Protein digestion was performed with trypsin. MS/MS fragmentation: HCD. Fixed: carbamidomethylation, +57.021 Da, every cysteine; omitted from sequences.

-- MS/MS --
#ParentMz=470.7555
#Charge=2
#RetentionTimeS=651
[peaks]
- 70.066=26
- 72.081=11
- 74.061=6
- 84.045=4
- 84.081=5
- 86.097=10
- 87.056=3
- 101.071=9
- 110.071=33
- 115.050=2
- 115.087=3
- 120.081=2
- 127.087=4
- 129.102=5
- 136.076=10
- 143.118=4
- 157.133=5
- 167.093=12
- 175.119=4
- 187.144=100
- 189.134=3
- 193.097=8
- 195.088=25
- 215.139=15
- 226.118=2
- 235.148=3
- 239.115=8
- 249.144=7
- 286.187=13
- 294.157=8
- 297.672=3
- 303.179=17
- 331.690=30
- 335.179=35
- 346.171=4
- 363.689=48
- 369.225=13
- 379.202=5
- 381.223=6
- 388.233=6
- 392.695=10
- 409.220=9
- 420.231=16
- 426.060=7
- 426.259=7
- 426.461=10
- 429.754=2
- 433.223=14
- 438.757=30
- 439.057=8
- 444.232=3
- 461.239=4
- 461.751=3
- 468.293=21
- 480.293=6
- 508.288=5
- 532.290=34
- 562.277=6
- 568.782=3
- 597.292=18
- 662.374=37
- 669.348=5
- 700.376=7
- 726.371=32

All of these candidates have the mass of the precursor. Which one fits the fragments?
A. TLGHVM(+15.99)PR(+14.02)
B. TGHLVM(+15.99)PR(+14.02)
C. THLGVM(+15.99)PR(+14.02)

TLGHVM(+15.99)PR(+14.02), choice A. Matched b and y ion counts: 12 for A, 7 for B and 8 for C.

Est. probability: 99%
Fragment annotation: 70.066 immonium P | 72.081 immonium V | 74.061 a(1) | 86.097 immonium L/I | 110.071 immonium H | 167.093 internal GH-CO | 187.144 a(2) | 189.134 y(1) | 195.088 internal GH | 215.139 b(2) | 286.187 y(2) | 294.157 internal GHV | 303.179 y(5)-CH4SO++ | 331.690 y(6)-CH4SO++ | 335.179 y(5)++ | 363.689 y(6)++ | 369.225 y(3)-CH4SO | 381.223 a(4) | 388.233 y(7)-CH4SO++ | 409.220 b(4) | 420.231 y(7)++ | 433.223 y(3) | 438.757 precursor-CH4SO++ | 461.751 precursor-H2O++ | 468.293 y(4)-CH4SO | 480.293 a(5) | 508.288 b(5) | 532.290 y(4) | 662.374 y(6)-CH4SO | 669.348 y(5) | 726.371 y(6)